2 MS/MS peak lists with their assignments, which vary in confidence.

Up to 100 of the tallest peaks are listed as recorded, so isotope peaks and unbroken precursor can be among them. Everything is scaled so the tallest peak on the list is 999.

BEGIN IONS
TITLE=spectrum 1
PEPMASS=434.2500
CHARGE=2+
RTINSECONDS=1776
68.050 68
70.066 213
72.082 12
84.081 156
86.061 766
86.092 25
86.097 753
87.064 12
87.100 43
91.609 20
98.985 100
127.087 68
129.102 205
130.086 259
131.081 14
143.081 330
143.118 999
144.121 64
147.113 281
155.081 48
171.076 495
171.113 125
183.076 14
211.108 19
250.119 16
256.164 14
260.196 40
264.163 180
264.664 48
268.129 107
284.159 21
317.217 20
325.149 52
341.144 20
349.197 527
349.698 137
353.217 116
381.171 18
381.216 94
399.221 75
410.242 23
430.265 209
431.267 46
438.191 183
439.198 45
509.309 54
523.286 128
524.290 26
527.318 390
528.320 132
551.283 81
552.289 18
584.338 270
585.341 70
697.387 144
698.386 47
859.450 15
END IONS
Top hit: GLP[+15.9949]GPP[+15.9949]GIK
Probability: 75%
Measured neutral mass: 866.485 Da
Ions assigned: 70.066 P immonium | 84.081 K-17 immonium | 86.097 L/I immonium | 87.100 L/I immonium isotope | 127.087 internal-GP-28 | 129.102 y1-18 | 130.086 y1-17 | 143.081 internal-P[+15.9949]G-28 | 143.118 a2 | 144.121 a2 isotope | 147.113 y1 | 155.081 internal-GP | 171.076 internal-P[+15.9949]G | 171.113 b2 | 211.108 internal-PP[+15.9949] | 256.164 a3 | 260.196 y2 | 264.163 y5^2 | 264.664 y5^2 isotope | 268.129 internal-P[+15.9949]GP | 284.159 b3 | 317.217 y3 | 325.149 internal-GPP[+15.9949]G | 349.197 y7^2 | 349.698 y7^2 isotope | 430.265 y4 | 431.267 y4 isotope | 523.286 a6 | 524.290 a6 isotope | 527.318 y5 | 528.320 y5 isotope | 551.283 b6 | 552.289 b6 isotope | 584.338 y6 | 585.341 y6 isotope | 697.387 y7 | 698.386 y7 isotope

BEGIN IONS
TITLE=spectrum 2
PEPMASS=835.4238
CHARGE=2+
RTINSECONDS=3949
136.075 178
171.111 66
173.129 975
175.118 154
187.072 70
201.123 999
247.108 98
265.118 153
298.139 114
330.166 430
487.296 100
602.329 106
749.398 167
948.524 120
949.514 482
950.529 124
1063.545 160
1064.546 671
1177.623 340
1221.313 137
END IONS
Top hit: SLEYLDLSFN[+0.9840]QIAR
Probability: 95%
Calculated monoisotopic mass: 1668.8359 Da | Explained intensity: 82% | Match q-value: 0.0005 | Source protein: Lumican (LUM, P51884) | Taxon: Homo sapiens | Measured neutral mass: 1668.833 Da
Ions assigned: 136.075 Y immonium | 173.129 a2 | 175.118 y1 | 201.123 b2 | 330.166 b3 | 487.296 y4 | 602.329 y5 | 749.398 y6 | 949.514 y8 | 1064.546 y9 | 1177.623 y10

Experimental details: Source species: Homo sapiens. Recorded for this sample: material: skin, forearm (sun-exposed); extract: cellular fraction (NaCl/CHAPS). Protein cleavage by trypsin. Instrument for these spectra: LTQ Orbitrap Velos.